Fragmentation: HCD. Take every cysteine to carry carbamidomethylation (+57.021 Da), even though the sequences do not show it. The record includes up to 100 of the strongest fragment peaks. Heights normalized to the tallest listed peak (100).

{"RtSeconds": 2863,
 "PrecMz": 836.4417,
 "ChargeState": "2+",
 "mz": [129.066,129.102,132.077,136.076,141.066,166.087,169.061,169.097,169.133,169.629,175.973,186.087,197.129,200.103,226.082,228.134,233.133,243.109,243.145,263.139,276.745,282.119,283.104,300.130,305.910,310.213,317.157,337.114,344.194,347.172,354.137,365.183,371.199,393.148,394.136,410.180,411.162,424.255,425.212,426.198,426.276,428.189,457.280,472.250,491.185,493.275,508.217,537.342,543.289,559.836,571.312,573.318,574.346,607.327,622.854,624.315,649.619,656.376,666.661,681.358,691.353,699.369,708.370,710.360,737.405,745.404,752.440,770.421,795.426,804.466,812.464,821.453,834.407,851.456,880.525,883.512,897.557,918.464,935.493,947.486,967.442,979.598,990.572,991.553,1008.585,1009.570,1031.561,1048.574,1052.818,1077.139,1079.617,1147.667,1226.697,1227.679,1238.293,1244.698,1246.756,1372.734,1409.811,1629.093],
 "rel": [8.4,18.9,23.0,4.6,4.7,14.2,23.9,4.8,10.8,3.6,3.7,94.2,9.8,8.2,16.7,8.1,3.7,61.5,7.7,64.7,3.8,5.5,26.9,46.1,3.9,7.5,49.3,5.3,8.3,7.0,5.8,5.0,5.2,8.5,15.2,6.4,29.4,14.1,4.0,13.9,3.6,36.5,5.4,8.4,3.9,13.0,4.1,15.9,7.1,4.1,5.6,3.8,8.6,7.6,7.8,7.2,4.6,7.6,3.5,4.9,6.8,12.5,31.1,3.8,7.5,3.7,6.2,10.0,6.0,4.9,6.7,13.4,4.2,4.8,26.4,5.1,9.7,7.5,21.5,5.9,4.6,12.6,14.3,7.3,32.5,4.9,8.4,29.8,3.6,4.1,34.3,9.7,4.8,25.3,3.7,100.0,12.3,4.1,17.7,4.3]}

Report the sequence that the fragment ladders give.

The 2+ precursor ion, m/z 836.4417, has neutral mass 1670.869 Da.

y ladder from the C-terminus, baseline water + proton = 19.018:
y1 166.087: +147.069 = F
y3 365.183: +199.096 = a gap that fits A + Q (order open)
y4 493.275: +128.092 = K
y5 607.327: +114.052 = N
y6 708.370: +101.043 = T
y7 821.453: +113.083 = L/I
y8 935.493: +114.040 = N
y9 1048.574: +113.081 = L/I
y11 1244.698: +196.124 = a gap that fits P + V (order open)
Last y ion to MH+: 427.18 = a gap (residues unknown)

The b-ion series, read from the N-terminus, with a start of 1.007 (one proton):
b2 186.087: +185.080 = a gap that fits A + N, or G + Q (order open)
b3 300.130: +114.043 = N
b4 428.189: +128.059 = Q
b6 624.315: +196.126 = a gap that fits P + V (order open)
b7 737.405: +113.090 = L/I

The steps fix [185.080 Da]NQ[196.126 Da]LNLTNK[199.096 Da]F, where a mass stands for residues that they leave open. Read L as L or I.

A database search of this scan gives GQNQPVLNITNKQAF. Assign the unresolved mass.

- GQ: calculated 185.080, observed 185.080
- PV: calculated 196.121, observed 196.126
- QA: calculated 199.096, observed 199.096
Whole peptide: calculated 1670.874 Da, measured 1670.869.

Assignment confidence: 99%
Fragment assignments: y11 1244.70; b2 186.09; int(QN) 243.11; b3 300.13; b4 428.19; y6 708.37; y9 1048.57; b4-NH3 411.16; b3-NH3 283.10; y11-NH3 1227.68; b2-NH3 169.06; y8 935.49; int(PVLNI) 537.34; y1 166.09; int(PVLN) 424.26; y7 821.45; y4 493.28; int(PV-CO) 169.13; int(PV) 197.13; int(TNKQ) 472.25; y9-NH3 1031.56; int(TNK) 344.19; int(QA) 200.10; int(LN) 228.13; y11++ 622.85; int(NK) 243.15; y5 607.33; b7 737.41; y8-NH3 918.46; int(PVL) 310.21; b6 624.32; y3-H2O 347.17; y6-NH3 691.35; b4-H2O 410.18; b9-NH3 947.49; b3-H2O 282.12; int(ITNK) 457.28; y3 365.18; y11-H2O 1226.70; b8-NH3 834.41; b5-NH3 508.22; b14-NH3++ 745.40